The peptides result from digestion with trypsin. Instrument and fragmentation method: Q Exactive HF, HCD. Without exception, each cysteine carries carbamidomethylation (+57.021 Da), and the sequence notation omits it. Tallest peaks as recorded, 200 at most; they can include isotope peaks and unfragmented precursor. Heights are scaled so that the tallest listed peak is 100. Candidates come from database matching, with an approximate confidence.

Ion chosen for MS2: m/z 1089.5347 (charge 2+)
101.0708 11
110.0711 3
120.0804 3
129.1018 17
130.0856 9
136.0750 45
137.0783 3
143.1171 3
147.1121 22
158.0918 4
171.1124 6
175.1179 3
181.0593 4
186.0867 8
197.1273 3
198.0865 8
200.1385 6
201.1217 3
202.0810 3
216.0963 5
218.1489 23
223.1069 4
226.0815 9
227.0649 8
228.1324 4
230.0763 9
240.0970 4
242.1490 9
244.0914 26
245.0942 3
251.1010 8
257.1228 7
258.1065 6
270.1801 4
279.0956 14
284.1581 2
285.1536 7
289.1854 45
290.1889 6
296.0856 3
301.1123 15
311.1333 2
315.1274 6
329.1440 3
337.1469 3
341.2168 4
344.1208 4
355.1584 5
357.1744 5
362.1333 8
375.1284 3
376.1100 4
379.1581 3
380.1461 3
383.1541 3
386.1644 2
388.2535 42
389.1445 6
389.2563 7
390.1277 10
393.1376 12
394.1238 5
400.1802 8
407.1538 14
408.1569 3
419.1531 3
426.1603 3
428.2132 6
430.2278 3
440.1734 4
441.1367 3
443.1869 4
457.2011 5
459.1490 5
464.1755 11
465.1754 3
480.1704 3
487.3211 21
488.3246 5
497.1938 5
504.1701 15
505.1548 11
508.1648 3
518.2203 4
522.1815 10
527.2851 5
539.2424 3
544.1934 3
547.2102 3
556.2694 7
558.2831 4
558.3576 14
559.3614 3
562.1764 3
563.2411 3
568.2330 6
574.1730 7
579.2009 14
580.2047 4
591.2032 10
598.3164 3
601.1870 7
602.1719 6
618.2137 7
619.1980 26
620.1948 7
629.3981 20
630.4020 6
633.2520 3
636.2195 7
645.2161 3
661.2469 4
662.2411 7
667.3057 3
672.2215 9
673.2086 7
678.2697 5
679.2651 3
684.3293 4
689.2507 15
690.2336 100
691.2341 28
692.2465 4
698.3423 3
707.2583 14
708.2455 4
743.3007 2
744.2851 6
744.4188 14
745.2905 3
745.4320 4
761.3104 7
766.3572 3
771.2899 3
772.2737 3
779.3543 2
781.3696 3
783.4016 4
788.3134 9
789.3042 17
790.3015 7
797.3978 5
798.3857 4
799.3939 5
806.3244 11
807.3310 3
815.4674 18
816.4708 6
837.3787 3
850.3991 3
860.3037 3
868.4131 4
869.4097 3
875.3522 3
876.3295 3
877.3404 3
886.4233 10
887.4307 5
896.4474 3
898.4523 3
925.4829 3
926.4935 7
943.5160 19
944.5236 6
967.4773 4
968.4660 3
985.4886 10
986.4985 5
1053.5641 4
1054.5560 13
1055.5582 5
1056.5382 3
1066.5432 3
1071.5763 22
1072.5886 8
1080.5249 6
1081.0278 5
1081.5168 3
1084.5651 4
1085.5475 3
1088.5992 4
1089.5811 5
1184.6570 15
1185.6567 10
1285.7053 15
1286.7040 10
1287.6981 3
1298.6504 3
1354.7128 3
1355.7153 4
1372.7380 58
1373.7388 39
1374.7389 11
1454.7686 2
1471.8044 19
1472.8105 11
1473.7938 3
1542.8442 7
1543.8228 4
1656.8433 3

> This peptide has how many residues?
It contains 21 residues.

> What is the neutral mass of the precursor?
From (m/z − 1.00728) × 2 we get 2177.055 Da.

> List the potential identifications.
QDYDNAVSTLQQADAAVVAAK
Match probability: 0.99

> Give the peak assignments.
a1 101.0708
y1-H2O 129.1018
y1-NH3 130.0856
imm(Y) 136.0750
imm(Y) 13C 137.0783
int. AV-CO 143.1171
y1 147.1121
int. NA-CO 158.0918
int. AV 171.1124
int. NA 186.0867
y2-H2O 200.1385
y2-NH3 201.1217
int. DN-CO 202.0810
a2 216.0963
y2 218.1489
b2-H2O 226.0815
b2-NH3 227.0649
int. DN 230.0763
int. LQ 242.1490
b2 244.0914
b2 13C 245.0942
int. DY-CO 251.1010
int. QQ 257.1228
int. ADA 258.1065
int. AVV 270.1801
int. DY 279.0956
int. NAV 285.1536
y3 289.1854
y3 13C 290.1889
int. DNA 301.1123
int. QAD 315.1274
int. ADAA 329.1440
int. AAVV 341.2168
int. DAAV 357.1744
a3 379.1581
int. QADA 386.1644
y4 388.2535
b3-H2O 389.1445
y4 13C 389.2563
b3-NH3 390.1277
int. YDN 393.1376
int. DYD 394.1238
int. DNAV 400.1802
b3 407.1538
b3 13C 408.1569
int. STLQ 430.2278
int. QQAD 443.1869
int. YDNA 464.1755
int. YDNA 13C 465.1754
y5 487.3211
y5 13C 488.3246
b4-H2O 504.1701
b4-NH3 505.1548
int. DYDN 508.1648
b4 522.1815
y11-H2O²⁺ 527.2851
y6 558.3576
y6 13C 559.3614
b5-H2O 618.2137
b5-NH3 619.1980
y7 629.3981
y7 13C 630.4020
b5 636.2195
a6 679.2651
b6-H2O 689.2507
b6-NH3 690.2336
b6-NH3 13C 691.2341
b6 707.2583
y8 744.4188
b7-H2O 788.3134
b7-NH3 789.3042
b7-NH3 13C 790.3015
b7 806.3244
b7 13C 807.3310
b8-H2O 875.3522
b8-NH3 876.3295
b8-NH3 13C 877.3404
y10-NH3 926.4935
y10 943.5160
y10 13C 944.5236
y11-H2O 1053.5641
y11-NH3 1054.5560
y11-NH3 13C 1055.5582
y11 1071.5763
y11 13C 1072.5886
precursor-H2O²⁺ 1080.5249
precursor-H2O²⁺ 13C 1081.0278
y12 1184.6570
y12 13C 1185.6567
y13 1285.7053
y13 13C 1286.7040
y13 13C2 1287.6981
y14-NH3 1355.7153
y14 1372.7380
y14 13C 1373.7388
y14 13C2 1374.7389
y15-NH3 1454.7686
y15 1471.8044
y15 13C 1472.8105
y16 1542.8442

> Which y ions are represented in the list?
y1, y2, y3, y4, y5, y6, y7, y8, y10, y11, y12, y13, y14, y15 and y16.

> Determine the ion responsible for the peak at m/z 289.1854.
The ion y3 gives the peak at m/z 289.1854; it corresponds to the last 3 residues (AAK), charge 1+.

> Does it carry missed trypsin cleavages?
No missed sites.

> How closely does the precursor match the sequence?
-2.4 ppm, based on a calculated m/z of 1089.5373.